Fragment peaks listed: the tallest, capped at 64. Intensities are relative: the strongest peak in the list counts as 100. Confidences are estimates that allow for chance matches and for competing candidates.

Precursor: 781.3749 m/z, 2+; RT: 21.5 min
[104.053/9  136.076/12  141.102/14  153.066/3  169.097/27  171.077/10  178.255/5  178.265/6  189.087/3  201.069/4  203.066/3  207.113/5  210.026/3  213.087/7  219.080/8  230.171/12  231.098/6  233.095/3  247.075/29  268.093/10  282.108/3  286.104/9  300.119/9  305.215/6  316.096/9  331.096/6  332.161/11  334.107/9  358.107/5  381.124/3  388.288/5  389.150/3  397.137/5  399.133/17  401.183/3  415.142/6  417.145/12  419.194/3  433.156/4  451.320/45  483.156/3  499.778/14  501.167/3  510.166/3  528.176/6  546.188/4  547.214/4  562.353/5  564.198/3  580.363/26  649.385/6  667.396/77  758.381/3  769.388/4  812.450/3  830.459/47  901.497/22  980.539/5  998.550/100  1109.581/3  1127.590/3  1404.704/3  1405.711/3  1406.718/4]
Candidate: MDSTEPAYSEK[TMTpro], very high
Mods: a TMTpro tag on K11 | Elemental formula: C60[13C]7H105N13[15N]2O25S | Calculated mass: 1560.7302 Da | Bond coverage: 9 of 10 | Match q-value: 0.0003 | Source protein: Elongation factor 1-alpha 2 (Eef1a2, P62631) | Location: 155-165 | Measured neutral mass: 1560.735 Da
Peaks accounted for: 104.053 [imm M]; 136.076 [imm Y]; 141.102 [int. PA-CO]; 169.097 [int. PA]; 171.077 [int. ST-H2O]; 189.087 [int. ST]; 203.066 [int. DS]; 213.087 [int. TE-H2O]; 219.080 [a2]; 231.098 [int. TE]; 247.075 [b2]; 305.215 [whole tag]; 316.096 [b3-H2O]; 332.161 [int. PAY]; 334.107 [b3]; 417.145 [b4-H2O]; 419.194 [int. PAYS]; 433.156 [int. DSTE]; 451.320 [y1]; 499.778 [y6++]; 546.188 [b5-H2O]; 562.353 [y2-H2O]; 564.198 [b5]; 580.363 [y2]; 649.385 [y3-H2O]; 667.396 [y3]; 812.450 [y4-H2O]; 830.459 [y4]; 901.497 [y5]; 980.539 [y6-H2O]; 998.550 [y6]; 1109.581 [y7-H2O]; 1127.590 [y7]

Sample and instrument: Sample source (organism): Mus musculus. Recorded for this sample: material: heart. Enzymatic digestion was performed using trypsin. The spectra come from Orbitrap Fusion Lumos, and fragmentation was by HCD.